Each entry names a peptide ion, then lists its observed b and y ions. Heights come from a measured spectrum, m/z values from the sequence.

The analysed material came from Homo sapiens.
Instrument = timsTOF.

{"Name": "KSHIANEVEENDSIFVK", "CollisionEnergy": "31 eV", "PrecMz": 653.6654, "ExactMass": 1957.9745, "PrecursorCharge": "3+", "peak_mz": [353.193, 390.704, 393.250, 466.277, 504.759, 506.334, 540.764, 569.280, 590.298, 593.366, 654.820, 708.393, 780.400, 822.436, 857.408, 879.468, 951.478, 1008.511, 1080.521, 1137.553], "y": [0.608, 0.731, 0.461, 0.315, 0.692, 0.331, 0.984, 0.415, 0.662, 0.500, 0.539, 0.961, 0.354, 0.354, 1.000, 0.346, 0.584, 0.408, 0.254, 0.300], "annotation": ["b3", "b7^2", "y3", "b4", "b9^2", "y4", "y9^2", "b10^2", "y10^2", "y5", "y11^2", "y6", "b7", "y7", "b15^2", "b8", "y8", "b9", "y9", "b10"]}

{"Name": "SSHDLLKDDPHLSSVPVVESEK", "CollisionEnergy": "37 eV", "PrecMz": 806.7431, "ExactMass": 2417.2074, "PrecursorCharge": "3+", "peak_mz": [312.130, 363.187, 427.157, 540.241, 591.298, 623.297, 653.325, 655.851, 679.839, 690.367, 704.378, 723.355, 761.891, 787.420, 816.405, 883.452, 886.488, 896.447, 939.994, 973.520, 996.536, 1011.474, 1054.050, 1060.552, 1173.636, 1310.695], "y": [0.337, 0.250, 0.239, 0.087, 0.322, 0.341, 0.205, 0.420, 0.239, 0.072, 1.000, 0.273, 0.341, 0.295, 0.337, 0.220, 0.125, 0.182, 0.280, 0.083, 0.239, 0.424, 0.095, 0.148, 0.091, 0.106], "annotation": ["b3", "y3", "b4", "b5", "y5", "b11^2", "b6", "y12^2", "b12^2", "y6", "y13^2", "b13^2", "y14^2", "y7", "b15^2", "y16^2", "y8", "b8", "y17^2", "y9", "y18^2", "b9", "y19^2", "y10", "y11", "y12"]}

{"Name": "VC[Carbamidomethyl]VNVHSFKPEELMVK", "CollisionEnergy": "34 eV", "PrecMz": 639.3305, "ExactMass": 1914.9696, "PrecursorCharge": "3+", "peak_mz": [246.181, 377.222, 473.218, 487.273, 490.306, 619.348, 649.322, 672.853, 709.345, 722.387, 748.391, 770.385, 779.408, 828.943, 845.444, 908.958, 1071.540, 1120.607, 1207.639, 1344.698], "y": [0.275, 0.323, 0.317, 0.270, 0.263, 0.275, 0.287, 1.000, 0.539, 0.461, 0.557, 0.449, 0.389, 0.461, 0.401, 0.473, 0.461, 0.126, 0.222, 0.245], "annotation": ["y2", "y3", "b4", "y8^2", "y4", "y5", "b11^2", "y11^2", "b6", "y12^2", "y6", "b13^2", "y13^2", "y14^2", "y7", "y15^2", "b9", "y9", "y10", "y11"]}

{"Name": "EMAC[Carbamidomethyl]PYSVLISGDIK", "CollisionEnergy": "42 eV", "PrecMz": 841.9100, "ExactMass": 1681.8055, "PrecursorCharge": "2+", "peak_mz": [261.090, 332.127, 432.245, 492.158, 519.277, 589.211, 632.361, 745.445, 844.514, 931.546, 1094.609, 1191.662, 1351.693], "y": [0.647, 0.388, 0.684, 0.360, 0.446, 0.417, 0.928, 0.338, 0.396, 0.309, 0.446, 1.000, 0.353], "annotation": ["b2", "b3", "y4", "b4", "y5", "b5", "y6", "y7", "y8", "y9", "y10", "y11", "y12"]}

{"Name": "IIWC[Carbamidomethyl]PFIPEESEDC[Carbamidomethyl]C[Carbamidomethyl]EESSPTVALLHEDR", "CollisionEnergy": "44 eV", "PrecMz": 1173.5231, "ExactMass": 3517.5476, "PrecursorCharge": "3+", "peak_mz": [413.255, 419.188, 573.285, 817.407, 853.453, 930.491, 1150.621, 1295.039, 1351.581, 1473.642, 1553.657], "y": [0.910, 1.000, 0.374, 0.054, 0.060, 0.319, 0.054, 0.151, 0.482, 0.404, 0.163], "annotation": ["b3", "y3", "b4", "b6", "y7", "b7", "y10", "y22^2", "y23^2", "y25^2", "y26^2"]}

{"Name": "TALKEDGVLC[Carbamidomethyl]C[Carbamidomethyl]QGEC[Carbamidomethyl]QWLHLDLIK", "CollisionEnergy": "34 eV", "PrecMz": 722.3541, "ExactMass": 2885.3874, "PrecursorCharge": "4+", "peak_mz": [373.281, 543.314, 544.276, 601.392, 658.341, 663.355, 688.321, 715.362, 727.877, 738.451, 756.387, 814.430, 820.417, 851.535, 900.432, 927.515, 980.447, 1037.614, 1087.545, 1247.576], "y": [0.620, 0.190, 0.577, 0.153, 0.595, 0.503, 0.301, 0.552, 0.521, 0.399, 0.436, 0.988, 0.405, 0.331, 1.000, 0.405, 0.521, 0.178, 0.264, 0.626], "annotation": ["y3", "b5", "b10^2", "y5", "b6", "y10^2", "b12^2", "b7", "y11^2", "y6", "y12^2", "b8", "y13^2", "y7", "y14^2", "b9", "y15^2", "y8", "b10", "b11"]}

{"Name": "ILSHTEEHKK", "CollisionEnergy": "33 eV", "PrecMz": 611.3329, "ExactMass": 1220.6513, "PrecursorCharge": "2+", "peak_mz": [275.208, 451.266, 670.352, 681.357, 771.400, 908.458, 995.490], "y": [0.667, 1.000, 0.700, 0.767, 0.878, 0.778, 0.844], "annotation": ["y2", "b4", "y5", "b6", "y6", "y7", "y8"]}

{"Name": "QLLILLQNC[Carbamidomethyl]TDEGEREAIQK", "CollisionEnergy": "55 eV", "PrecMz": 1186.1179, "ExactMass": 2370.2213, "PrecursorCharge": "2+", "peak_mz": [275.171, 355.234, 581.402, 694.486, 936.588], "y": [0.580, 0.860, 0.439, 0.664, 1.000], "annotation": ["y2", "b3", "b5", "b6", "b8"]}

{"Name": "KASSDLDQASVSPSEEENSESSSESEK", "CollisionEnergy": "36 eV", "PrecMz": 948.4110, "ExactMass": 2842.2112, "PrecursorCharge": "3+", "peak_mz": [551.772, 602.314, 666.294, 671.268, 717.341, 753.326, 816.373, 871.348, 882.369, 916.437, 964.398, 969.401, 1083.444, 1102.537, 1121.459, 1189.570, 1212.486, 1284.539], "y": [0.656, 0.451, 0.467, 0.574, 0.615, 0.353, 0.705, 0.721, 0.935, 0.549, 0.221, 0.418, 0.336, 0.197, 1.000, 0.402, 0.664, 0.541], "annotation": ["b11^2", "b6", "y6", "y12^2", "b7", "y7", "b16^2", "y16^2", "y8", "b9", "y18^2", "y9", "y10", "b11", "y21^2", "b12", "y11", "b25^2"]}